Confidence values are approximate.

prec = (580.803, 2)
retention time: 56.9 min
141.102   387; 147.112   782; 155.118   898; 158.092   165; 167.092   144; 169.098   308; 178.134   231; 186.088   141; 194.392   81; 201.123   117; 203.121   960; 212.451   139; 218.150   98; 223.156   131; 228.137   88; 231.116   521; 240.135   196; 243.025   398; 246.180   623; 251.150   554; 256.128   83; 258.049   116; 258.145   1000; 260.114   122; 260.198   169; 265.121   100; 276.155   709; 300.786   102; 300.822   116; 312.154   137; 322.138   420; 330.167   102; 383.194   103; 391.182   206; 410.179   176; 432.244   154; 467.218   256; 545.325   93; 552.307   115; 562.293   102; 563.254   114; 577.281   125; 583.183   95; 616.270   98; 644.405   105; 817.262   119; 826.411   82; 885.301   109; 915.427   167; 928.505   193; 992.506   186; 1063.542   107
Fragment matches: 147.112 = y1 +K, 246.180 = y2 +V, 432.244 = y4 +AD, 545.325 = y5 +I, 644.405 = y6 +V, 992.506 = y9 +SNM[Oxidation], 1063.542 = y10 +A, 169.098 = b2 +PA, 256.128 = b3 +S, 616.270 = b6 +NM[Oxidation]V, 915.427 = b9 +IAD, 928.505 = y9-CH4SO, 141.102 = a2, 228.137 = a3
Assignment: PASNM[Oxidation]VIADVK, probability 0.99
Molecular formula: C49H85N13O17S
Calculated mass: 1159.5907 Da
Explained intensity: 26%
Bond coverage: 8 of 10
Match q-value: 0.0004
Measured neutral mass: 1159.591 Da

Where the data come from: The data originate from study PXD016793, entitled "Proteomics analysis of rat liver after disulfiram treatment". Derived from Rattus norvegicus. Sample details: strain: Sprague-Dawley; material: liver; treatment: none (standard diet alone); dose: 0 mg/kg body weight; medium: standard diet; time: 12 weeks. The protein sample was treated with trypsin for digestion. Instrument used: Q Exactive. Fragmentation used: HCD.